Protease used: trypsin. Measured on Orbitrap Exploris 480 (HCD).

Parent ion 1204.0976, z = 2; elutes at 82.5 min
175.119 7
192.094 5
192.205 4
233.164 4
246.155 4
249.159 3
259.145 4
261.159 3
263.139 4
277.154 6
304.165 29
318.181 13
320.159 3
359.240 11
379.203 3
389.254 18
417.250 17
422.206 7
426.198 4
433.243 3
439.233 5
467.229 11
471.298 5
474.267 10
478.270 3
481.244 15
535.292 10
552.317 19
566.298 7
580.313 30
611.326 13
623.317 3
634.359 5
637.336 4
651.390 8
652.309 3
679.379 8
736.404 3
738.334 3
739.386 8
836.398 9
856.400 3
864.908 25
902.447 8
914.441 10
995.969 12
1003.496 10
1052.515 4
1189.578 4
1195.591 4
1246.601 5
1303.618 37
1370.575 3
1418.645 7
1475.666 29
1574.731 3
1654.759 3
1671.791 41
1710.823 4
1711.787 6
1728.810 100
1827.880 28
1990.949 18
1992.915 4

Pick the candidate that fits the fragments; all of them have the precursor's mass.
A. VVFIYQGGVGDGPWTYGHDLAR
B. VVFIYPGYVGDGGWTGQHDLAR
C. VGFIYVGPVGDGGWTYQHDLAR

The peptide is VGFIYVGPVGDGGWTYQHDLAR (C).

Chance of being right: 99%
Peak annotations: y1 (175.12) | FI-CO internal (233.16) | y2 (246.16) | IY-CO internal (249.16) | FI internal (261.16) | YV internal (263.14) | IY internal (277.15) | b3 (304.17) | GFI internal (318.18) | YVG internal (320.16) | y3 (359.24) | a4 (389.25) | b4 (417.25) | PVGDG internal (426.20) | IYVG internal (433.24) | y4 (474.27) | GFIY internal (481.24) | a5 (552.32) | b5 (580.31) | y5 (611.33) | a6 (651.39) | y11++ (652.31) | b6 (679.38) | b7 (736.40) | y13++ (738.33) | y6 (739.39) | y15++ (836.40) | y16-NH3++ (856.40) | y16++ (864.91) | y7 (902.45) | y17++ (914.44) | y18++ (995.97) | y8 (1003.50) | y19++ (1052.52) | y9 (1189.58) | prec-NH3++ (1195.59) | y10 (1246.60) | y11 (1303.62) | y12 (1418.65) | y13 (1475.67) | y14 (1574.73) | y15-NH3 (1654.76) | y15 (1671.79) | y16-NH3 (1711.79) | y16 (1728.81) | y17 (1827.88) | y18 (1990.95)